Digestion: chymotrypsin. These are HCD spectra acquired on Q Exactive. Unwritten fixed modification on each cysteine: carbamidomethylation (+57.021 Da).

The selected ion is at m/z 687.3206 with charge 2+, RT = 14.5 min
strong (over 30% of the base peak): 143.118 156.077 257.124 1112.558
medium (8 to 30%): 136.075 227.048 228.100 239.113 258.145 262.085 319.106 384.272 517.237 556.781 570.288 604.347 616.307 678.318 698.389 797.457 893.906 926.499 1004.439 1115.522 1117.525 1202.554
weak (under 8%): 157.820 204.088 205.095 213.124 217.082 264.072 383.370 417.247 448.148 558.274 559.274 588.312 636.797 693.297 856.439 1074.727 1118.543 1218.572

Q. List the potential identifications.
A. TCGEEVKEAITH
Estimated confidence: near certain
Lower-ranked matches: none

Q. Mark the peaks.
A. 156.077 -> y1 | 239.113 -> y2-18 | 257.124 -> y2 | 258.145 -> internal-KE | 262.085 -> b2 | 319.106 -> b3 | 448.148 -> b4 | 556.781 -> y10(2+) | 559.274 -> b10(2+) | 570.288 -> y5 | 636.797 -> y11(2+) | 678.318 -> precursor-18(2+) | 698.389 -> y6 | 797.457 -> y7 | 926.499 -> y8 | 1004.439 -> b9 | 1112.558 -> y10 | 1117.525 -> b10 | 1218.572 -> b11